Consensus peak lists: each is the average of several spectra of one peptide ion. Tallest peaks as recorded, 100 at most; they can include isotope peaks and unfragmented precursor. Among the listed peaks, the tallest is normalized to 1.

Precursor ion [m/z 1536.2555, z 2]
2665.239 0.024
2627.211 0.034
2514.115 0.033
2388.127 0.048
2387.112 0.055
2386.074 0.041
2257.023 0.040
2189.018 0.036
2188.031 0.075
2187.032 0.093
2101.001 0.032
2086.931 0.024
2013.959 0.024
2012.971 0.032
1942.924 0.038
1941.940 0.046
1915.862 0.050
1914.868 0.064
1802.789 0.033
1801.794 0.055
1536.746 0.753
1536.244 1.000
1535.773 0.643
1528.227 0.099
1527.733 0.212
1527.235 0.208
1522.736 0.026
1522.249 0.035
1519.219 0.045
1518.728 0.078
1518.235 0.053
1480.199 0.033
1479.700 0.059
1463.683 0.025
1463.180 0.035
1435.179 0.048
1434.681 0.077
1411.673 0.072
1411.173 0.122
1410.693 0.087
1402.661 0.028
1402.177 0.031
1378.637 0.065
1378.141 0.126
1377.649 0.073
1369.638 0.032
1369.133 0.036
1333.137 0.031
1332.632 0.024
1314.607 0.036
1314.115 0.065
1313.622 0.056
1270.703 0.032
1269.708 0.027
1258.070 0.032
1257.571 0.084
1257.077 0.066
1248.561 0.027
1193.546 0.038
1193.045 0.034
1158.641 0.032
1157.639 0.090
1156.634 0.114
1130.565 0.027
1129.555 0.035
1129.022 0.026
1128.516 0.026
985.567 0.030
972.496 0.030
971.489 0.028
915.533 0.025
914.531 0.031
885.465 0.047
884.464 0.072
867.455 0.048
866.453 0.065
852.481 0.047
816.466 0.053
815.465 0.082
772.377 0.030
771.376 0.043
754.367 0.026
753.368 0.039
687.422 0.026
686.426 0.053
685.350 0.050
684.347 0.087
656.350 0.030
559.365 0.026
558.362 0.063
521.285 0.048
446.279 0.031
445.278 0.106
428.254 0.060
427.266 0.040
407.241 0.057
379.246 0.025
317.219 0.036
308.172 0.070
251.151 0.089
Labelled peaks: 317.22 -> y3 +LGK | 445.28 -> y4 +Q | 558.36 -> y5 +I | 686.43 -> y6 +Q | 815.47 -> y7 +E | 914.53 -> y8 +V | 985.57 -> y9 +A | 1156.63 -> y11 +GN | 1269.71 -> y12 +I | 2101.00 -> y21 | 2665.24 -> y26 | 1411.17 -> y28^2+ +GV | 1479.70 -> y29^2+ +H | 251.15 -> b2 +IH | 308.17 -> b3 +G | 407.24 -> b4 +V | 521.29 -> b5 +N | 684.35 -> b6 +Y | 771.38 -> b7 +S | 884.46 -> b8 +I | 971.49 -> b9 +S | 1129.56 -> b11 +SA | 2086.93 -> b21 | 2257.02 -> b23 +AV | 2386.07 -> b24 +E | 2514.12 -> b25 +Q | 2627.21 -> b26 +I | 1434.68 -> b28^2+ +QL | 1463.18 -> b29^2+ +G | 427.27 -> y4-H2O | 428.25 -> y4-NH3 | 1402.18 -> y28-H2O^2+ | 1402.66 -> y28-NH3^2+ | 753.37 -> b7-H2O | 866.45 -> b8-H2O | 1248.56 -> b25-H2O^2+ | 1369.13 -> b27-H2O^2+ | 379.25 -> a4 | 656.35 -> a6 | 1527.24 -> precursor-H2O^2+ | 1536.24 -> precursor^2+ | 446.28 -> y4 M+1 | 559.37 -> y5 M+1 | 685.35 -> b6 M+1 | 687.42 -> y6 M+1 | 754.37 -> b7-H2O M+1 | 772.38 -> b7 M+1 | 816.47 -> y7 M+1 | 867.46 -> b8-H2O M+1 | 885.47 -> b8 M+1 | 915.53 -> y8 M+1 | 972.50 -> b9 M+1 | 1130.57 -> b11 M+1 | 1157.64 -> y11 M+1 | 1158.64 -> y11 M+2 | 1270.70 -> y12 M+1 | 1369.64 -> b27-H2O^2+ M+1 | 1411.67 -> y28^2+ M+1 | 1435.18 -> b28^2+ M+1 | 1463.68 -> b29^2+ M+1 | 1480.20 -> y29^2+ M+1 | 1527.73 -> precursor-H2O^2+ M+1 | 1528.23 -> precursor-H2O^2+ M+2 | 1536.75 -> precursor^2+ M+1 | 2387.11 -> b24 M+1 | 2388.13 -> b24 M+2
Suggested sequence: IHGVNYSISSACATSAHCIGNAVEQIQLGK
Match confidence: 0.99
PTMs: none
Calculated mass: 3070.4964 Da
Explained intensity: 69%
Bond coverage: 21 of 29
Protein: 3-oxoacyl-[acyl-carrier-protein] synthase 1 (fabB, P0A953)
Position in protein: 152-181
Protein's organism: Escherichia coli
Order not shown by the fragments: S10-A11, C12-C18, G20-N21

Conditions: The biological source of the sample is Escherichia coli. The spectra were recorded with HCD fragmentation.